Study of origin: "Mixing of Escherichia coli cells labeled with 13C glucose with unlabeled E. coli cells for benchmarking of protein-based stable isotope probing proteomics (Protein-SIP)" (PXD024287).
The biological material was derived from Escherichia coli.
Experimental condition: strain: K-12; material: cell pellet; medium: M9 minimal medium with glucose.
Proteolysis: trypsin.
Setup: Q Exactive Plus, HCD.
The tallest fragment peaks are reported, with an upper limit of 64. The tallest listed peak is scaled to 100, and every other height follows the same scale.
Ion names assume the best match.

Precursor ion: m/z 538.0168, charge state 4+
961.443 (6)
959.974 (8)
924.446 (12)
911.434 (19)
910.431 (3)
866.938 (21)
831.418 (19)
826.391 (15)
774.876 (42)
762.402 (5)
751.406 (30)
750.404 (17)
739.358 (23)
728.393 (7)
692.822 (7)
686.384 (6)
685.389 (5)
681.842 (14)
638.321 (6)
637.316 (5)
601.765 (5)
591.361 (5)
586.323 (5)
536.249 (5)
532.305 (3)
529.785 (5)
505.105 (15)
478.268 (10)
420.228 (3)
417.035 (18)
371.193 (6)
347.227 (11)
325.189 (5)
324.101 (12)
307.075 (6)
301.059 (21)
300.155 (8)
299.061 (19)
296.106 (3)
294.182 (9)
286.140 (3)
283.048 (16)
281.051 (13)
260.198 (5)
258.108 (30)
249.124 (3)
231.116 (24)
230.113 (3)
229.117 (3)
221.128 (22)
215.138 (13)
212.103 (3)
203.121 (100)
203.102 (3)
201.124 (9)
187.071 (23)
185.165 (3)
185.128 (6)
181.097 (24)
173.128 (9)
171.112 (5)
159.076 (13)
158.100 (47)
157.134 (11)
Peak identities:
a2: 203.121
b2: 231.116
int(ADA): 258.108
y2: 260.198
int(VAD): 286.140
int(DAL): 300.155
y3: 347.227
int(ADAL): 371.193
y7-H2O++: 420.228
y4: 478.268
y5: 591.361
y11++: 681.842
y12++: 739.358
y13++: 774.876
y14++: 831.418
y15++: 866.938
y16++: 924.446
y17++: 959.974
Peptide: MVADALADFSRDEHLMSLK
Assignment confidence: high
Chemical formula: C92H149N25O30S2
Bonds covered: 11 of 18
Protein match: Enterobactin synthase component B (entB, P0ADI5)
Protein's organism: Escherichia coli
Order taken from the database: M1-V2, F9-H14, L18-K19